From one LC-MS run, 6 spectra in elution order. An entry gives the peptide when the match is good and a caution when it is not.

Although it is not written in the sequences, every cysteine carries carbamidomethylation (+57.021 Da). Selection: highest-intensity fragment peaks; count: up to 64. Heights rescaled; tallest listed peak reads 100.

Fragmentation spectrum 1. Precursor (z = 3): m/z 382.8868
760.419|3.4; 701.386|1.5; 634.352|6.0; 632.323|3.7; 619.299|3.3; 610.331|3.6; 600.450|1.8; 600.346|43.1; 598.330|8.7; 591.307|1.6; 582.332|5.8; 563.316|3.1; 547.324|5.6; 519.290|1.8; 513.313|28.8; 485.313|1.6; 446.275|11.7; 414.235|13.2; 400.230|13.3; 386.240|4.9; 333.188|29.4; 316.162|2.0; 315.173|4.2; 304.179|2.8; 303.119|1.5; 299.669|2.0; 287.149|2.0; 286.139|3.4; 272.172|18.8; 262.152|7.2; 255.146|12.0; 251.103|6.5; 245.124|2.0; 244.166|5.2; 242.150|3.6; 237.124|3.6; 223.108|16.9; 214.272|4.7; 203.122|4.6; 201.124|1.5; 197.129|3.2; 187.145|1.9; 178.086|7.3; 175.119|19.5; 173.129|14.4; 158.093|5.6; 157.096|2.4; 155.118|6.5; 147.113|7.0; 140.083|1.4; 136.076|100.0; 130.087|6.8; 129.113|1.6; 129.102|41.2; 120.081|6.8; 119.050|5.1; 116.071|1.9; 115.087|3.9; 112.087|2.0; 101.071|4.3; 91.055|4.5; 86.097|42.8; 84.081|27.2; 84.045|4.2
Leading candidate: KEKDVTSALR (low)
Annotated peaks: 600.346 b5; 86.097 Imm-L/I; 84.081 Imm-K-NH3; 175.119 y1; 446.275 y4; 582.332 b5-H2O; 547.324 y5; 158.093 y1-NH3; 386.240 b3; 84.045 Imm-E-H2O; 112.087 Imm-R-NH3; 129.113 Imm-R; 701.386 b6

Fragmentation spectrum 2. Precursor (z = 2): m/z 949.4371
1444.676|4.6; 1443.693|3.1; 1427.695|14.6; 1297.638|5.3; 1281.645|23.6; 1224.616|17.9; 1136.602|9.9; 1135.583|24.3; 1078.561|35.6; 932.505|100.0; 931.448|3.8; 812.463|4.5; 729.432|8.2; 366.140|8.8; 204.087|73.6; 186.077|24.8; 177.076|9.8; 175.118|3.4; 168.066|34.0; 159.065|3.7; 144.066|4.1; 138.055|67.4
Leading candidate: unassigned

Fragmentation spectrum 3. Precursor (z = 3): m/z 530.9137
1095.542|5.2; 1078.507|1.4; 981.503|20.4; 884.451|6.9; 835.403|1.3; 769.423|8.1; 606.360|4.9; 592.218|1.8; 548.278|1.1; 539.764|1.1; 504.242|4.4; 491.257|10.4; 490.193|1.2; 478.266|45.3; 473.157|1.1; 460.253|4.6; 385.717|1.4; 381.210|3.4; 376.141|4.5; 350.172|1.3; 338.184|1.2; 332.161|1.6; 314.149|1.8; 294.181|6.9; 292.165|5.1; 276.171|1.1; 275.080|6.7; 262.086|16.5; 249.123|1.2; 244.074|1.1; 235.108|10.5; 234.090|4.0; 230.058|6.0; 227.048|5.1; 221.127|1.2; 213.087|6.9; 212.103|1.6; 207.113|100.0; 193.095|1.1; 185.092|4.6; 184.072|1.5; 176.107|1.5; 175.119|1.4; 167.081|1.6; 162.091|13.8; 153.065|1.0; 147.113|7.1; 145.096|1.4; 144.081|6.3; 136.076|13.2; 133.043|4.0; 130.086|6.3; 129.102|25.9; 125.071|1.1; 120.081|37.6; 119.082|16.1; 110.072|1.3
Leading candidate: no reliable match

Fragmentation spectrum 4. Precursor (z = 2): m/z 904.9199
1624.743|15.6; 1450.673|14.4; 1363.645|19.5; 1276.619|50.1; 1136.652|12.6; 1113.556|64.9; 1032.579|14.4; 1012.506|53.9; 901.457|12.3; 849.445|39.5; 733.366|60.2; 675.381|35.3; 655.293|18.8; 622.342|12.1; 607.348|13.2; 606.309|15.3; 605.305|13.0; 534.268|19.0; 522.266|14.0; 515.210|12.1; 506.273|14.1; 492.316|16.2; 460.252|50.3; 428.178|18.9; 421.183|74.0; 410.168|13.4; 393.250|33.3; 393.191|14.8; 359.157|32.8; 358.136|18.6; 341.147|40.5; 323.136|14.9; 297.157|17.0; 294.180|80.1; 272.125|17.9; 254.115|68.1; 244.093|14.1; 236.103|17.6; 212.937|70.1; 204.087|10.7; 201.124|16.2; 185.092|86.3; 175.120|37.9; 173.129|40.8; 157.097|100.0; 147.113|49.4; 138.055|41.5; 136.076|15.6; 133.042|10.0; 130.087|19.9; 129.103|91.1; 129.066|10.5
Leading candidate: unassigned

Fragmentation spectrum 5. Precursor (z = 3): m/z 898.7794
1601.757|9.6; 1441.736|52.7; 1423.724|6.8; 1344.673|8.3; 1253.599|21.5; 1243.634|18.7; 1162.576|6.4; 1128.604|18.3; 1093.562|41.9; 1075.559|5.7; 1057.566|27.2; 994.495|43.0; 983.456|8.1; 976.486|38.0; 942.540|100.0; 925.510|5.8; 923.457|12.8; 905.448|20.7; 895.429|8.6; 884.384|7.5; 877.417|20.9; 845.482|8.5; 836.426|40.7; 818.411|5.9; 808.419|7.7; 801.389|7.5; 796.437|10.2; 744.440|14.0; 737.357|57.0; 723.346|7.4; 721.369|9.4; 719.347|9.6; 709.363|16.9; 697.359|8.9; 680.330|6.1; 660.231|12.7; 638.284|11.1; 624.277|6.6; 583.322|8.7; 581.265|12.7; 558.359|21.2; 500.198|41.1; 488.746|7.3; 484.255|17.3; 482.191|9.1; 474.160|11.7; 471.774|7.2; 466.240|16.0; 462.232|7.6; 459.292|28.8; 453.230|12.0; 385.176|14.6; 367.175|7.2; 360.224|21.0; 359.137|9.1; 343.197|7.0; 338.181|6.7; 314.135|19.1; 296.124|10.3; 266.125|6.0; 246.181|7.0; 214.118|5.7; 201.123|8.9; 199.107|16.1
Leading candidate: unassigned

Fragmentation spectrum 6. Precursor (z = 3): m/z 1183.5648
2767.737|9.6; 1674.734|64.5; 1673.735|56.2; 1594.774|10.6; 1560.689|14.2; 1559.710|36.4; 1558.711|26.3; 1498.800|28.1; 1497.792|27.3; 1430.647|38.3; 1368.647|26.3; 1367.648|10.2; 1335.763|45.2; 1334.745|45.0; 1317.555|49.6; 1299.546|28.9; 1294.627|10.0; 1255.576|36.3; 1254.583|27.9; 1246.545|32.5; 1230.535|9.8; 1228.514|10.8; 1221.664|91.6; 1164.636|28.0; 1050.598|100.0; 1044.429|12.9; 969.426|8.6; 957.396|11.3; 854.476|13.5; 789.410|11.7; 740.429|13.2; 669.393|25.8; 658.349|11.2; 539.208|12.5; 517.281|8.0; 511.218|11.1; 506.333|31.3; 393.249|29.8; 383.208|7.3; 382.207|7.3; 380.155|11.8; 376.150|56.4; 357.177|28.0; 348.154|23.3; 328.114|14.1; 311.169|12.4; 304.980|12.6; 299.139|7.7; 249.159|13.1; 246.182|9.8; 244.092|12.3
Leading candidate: no reliable match

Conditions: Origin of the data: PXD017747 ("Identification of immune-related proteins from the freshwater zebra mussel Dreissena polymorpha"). Taxonomy: Dreissena polymorpha. Enzyme used for proteolysis: trypsin. Spectra were acquired on Q Exactive HF.